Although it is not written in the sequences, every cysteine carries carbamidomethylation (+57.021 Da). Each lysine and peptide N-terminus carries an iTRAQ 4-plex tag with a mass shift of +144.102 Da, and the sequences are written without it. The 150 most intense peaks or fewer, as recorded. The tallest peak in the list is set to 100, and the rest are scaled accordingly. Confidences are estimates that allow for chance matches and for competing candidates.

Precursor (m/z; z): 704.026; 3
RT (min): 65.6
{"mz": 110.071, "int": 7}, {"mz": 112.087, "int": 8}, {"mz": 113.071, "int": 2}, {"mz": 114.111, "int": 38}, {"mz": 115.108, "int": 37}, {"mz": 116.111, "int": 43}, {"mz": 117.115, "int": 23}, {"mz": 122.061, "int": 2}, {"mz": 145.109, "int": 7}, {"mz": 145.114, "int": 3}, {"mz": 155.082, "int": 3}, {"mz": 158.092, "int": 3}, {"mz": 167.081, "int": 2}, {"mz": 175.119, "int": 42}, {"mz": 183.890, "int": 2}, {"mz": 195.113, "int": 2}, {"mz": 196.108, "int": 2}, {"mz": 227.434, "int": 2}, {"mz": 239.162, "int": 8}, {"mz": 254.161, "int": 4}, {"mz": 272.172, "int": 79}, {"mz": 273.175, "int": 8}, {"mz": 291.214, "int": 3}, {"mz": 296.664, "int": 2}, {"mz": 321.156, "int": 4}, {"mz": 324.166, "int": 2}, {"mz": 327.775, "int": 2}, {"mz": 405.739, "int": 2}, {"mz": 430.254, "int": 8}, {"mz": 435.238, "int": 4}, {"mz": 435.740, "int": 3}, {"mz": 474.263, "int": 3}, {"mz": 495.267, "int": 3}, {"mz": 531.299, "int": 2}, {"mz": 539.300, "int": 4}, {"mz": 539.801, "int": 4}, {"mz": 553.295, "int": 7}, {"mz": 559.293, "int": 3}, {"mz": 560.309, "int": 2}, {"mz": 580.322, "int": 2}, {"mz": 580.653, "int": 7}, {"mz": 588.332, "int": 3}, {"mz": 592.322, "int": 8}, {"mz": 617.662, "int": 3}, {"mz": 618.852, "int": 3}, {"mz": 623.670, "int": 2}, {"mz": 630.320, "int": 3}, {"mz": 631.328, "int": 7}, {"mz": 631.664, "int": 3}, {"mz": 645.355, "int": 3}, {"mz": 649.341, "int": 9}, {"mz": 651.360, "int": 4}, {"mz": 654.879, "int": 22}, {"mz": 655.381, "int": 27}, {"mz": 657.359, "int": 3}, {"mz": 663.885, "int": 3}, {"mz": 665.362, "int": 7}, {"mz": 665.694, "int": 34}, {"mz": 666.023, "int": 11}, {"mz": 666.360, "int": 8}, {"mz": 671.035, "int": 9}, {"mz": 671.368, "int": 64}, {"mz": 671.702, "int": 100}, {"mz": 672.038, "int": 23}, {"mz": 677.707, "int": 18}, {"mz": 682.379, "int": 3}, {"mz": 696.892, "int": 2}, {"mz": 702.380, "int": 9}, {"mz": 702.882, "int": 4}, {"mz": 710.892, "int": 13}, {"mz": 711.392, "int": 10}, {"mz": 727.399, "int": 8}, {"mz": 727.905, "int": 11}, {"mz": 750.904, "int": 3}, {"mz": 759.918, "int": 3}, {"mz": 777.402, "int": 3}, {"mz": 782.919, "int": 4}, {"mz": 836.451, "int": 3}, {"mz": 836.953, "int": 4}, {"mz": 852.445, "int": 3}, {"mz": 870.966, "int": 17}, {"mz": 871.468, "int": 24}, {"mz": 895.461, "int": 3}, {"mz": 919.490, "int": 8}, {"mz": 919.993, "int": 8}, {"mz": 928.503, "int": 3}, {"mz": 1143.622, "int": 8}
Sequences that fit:
  EREPGRPGVLQGPPGS(+79.97)PR - 0.99
Theoretical neutral mass: 2109.0602 Da
Matched intensity: 73%
Protein: Trinucleotide repeat-containing gene 18 protein (Tnrc18, Q80WC3)
Neutral mass: 2109.056 Da
Residues the ladder does not order: E1-R2, P4-R6, P7-Q11, P13-G15
Matched peaks:
mz,ion
175.119,y1+ +R
272.172,y2+ +P
430.254,b2+ +ER
559.293,b3+ +E
435.238,b6++ +PGR
682.379,b11++
710.892,b12++ +G
836.451,b15++ +PPG
158.092,y1-NH3+
254.161,y2-H2O+
495.267,y5-H3PO4+
592.322,y6-H3PO4+
296.664,y6-H3PO4++
649.341,y7-H3PO4+
777.402,y8-H3PO4+
1143.622,y12-H3PO4+
727.399,y15-H3PO4++
852.445,b6-NH3+
553.295,b9-NH3++
702.380,b12-NH3++
750.904,b13-NH3++
870.966,b16-H3PO4++
919.490,b17-H3PO4++
531.299,a3+
671.368,p-H3PO4+++
155.082,PG internal
195.113,PP internal
112.087,imm R-NH3
145.109,cleaved tag
114.111,reporter
115.108,reporter
116.111,reporter
117.115,reporter
273.175,y2+ iso1
435.740,b6++ iso1
671.702,p-H3PO4+++ iso1
672.038,p-H3PO4+++ iso2
702.882,b12-NH3++ iso1
711.392,b12++ iso1
727.905,y15-H3PO4++ iso1
836.953,b15++ iso1
871.468,b16-H3PO4++ iso1
919.993,b17-H3PO4++ iso1

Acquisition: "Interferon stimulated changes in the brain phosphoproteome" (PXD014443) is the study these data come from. Origin (species): Mus musculus. The study asks how type I interferon (IFN-α) changes protein phosphorylation in the brain. Primary mouse microglia and astrocytes were treated with IFN-α for 0, 5, 15 and 30 min, and cerebella of transgenic GIFN39 mice with brain-targeted IFN-α production were compared with wild-type mice. Conditions were multiplexed with isobaric labels, and peptides were split into phospho-enriched and non-phosphorylated populations with HILIC fractionation. Sample conditions: material: primary astrocytes; extract: singly phosphorylated peptides; fraction: 2. The proteins underwent trypsin digestion. Spectra from Q Exactive.